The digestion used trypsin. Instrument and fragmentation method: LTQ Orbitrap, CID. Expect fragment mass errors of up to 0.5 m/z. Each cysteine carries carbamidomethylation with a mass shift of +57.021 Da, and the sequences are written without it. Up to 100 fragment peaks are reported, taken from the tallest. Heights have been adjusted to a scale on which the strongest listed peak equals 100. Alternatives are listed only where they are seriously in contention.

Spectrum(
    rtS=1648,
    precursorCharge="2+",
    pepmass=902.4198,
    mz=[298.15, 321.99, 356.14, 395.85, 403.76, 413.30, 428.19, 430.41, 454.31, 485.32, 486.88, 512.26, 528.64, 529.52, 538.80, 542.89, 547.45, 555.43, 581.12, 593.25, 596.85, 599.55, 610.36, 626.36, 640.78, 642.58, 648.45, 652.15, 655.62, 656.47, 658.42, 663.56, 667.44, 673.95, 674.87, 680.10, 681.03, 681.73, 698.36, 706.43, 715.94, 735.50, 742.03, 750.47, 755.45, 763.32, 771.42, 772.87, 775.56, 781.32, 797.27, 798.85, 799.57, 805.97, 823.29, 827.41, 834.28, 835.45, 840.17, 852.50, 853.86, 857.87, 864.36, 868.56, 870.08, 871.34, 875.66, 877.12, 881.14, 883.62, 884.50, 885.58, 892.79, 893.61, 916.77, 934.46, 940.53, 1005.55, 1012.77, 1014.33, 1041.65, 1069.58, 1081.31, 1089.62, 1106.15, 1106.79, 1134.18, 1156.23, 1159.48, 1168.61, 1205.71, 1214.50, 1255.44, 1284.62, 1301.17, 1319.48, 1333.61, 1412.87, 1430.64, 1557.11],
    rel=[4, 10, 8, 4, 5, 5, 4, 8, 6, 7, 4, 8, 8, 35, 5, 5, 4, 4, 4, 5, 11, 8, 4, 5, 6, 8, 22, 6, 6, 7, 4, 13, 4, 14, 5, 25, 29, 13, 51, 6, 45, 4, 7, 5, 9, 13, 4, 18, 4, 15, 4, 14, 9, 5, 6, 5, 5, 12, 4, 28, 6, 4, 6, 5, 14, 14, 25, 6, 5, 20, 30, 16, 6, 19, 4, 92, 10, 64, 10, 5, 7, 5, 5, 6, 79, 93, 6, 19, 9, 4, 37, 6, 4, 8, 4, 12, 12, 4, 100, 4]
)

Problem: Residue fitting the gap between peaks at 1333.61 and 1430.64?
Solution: The match is proline (P): gap 97.03, residue mass 97.05.

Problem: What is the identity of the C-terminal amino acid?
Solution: R (arginine).

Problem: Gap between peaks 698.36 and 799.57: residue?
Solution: The separation is 101.21, consistent with threonine (T) at residue mass 101.05.

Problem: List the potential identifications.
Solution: SATNPQVTAGNDYYFR - 0.99

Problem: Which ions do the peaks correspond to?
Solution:
mz,ion
321.99,y2
356.14,b4-H2O
454.31,b5-NH3
485.32,y3
648.45,y4
667.44,y11^2
698.36,b7
715.94,y12^2
763.32,y5
771.42,a8
772.87,y13^2
781.32,b8-H2O
799.57,b8
852.50,b9-H2O
893.61,p-H2O^2
934.46,y7
1005.55,y8
1041.65,b11
1106.79,y9
1205.71,y10
1319.48,b13
1333.61,y11
1430.64,y12

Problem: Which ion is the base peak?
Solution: The peak at m/z 1430.64 comes from y12, that is, the last 12 residues (PQVTAGNDYYFR), charge 1+.

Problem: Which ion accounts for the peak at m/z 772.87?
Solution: Assignment for m/z 772.87: y13^2, i.e. the last 13 residues (NPQVTAGNDYYFR), charge 2+.

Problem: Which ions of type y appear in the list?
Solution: y2, y3, y4, y5, y7, y8, y9, y10, y11, y12 and y13.

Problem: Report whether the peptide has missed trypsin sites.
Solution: The peptide contains none.